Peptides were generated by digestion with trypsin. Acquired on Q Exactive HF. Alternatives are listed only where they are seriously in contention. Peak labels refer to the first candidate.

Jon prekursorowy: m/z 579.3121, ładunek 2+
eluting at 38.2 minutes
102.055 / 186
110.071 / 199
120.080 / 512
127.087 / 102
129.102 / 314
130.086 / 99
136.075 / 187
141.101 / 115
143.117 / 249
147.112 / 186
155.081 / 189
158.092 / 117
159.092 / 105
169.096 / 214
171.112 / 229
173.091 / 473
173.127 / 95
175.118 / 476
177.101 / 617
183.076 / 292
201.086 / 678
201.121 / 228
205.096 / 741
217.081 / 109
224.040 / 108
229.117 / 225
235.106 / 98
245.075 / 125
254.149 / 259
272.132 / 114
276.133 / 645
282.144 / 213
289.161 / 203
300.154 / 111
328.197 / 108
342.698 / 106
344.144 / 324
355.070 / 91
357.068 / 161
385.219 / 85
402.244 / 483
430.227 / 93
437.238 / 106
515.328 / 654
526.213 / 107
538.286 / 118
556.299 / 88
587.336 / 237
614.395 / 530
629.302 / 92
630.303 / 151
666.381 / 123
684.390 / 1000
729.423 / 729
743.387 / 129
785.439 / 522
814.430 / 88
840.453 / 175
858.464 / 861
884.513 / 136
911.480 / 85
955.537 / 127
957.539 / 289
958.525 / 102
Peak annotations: 175.118 = y1 +R, 289.161 = y2 +N, 402.244 = y3 +L, 515.328 = y4 +I, 614.395 = y5 +V, 729.423 = y6 +D, 858.464 = y7 +E, 957.539 = y8 +V, 201.086 = b2 +EA, 300.154 = b3 +V, 158.092 = y1-NH3, 272.132 = y2-NH3, 385.219 = y3-NH3, 840.453 = y7-H2O, 183.076 = b2-H2O, 282.144 = b3-H2O, 526.213 = b5-H2O, 102.055 = a1, 173.091 = a2, 143.117 = int(AV-CO), 171.112 = int(AV), 201.121 = int(VE-CO), 217.081 = int(ED-CO), 229.117 = int(VE), 245.075 = int(ED), 344.144 = int(VED)
ID: EAVEDVILNR
Chance of being right: 99%
Modifications: none
Precursor mass error: +0.7 ppm
Backbone bonds with an ion: 8 of 9
Measured neutral mass: 1156.610 Da
Residues whose order the peaks leave open: E1-A2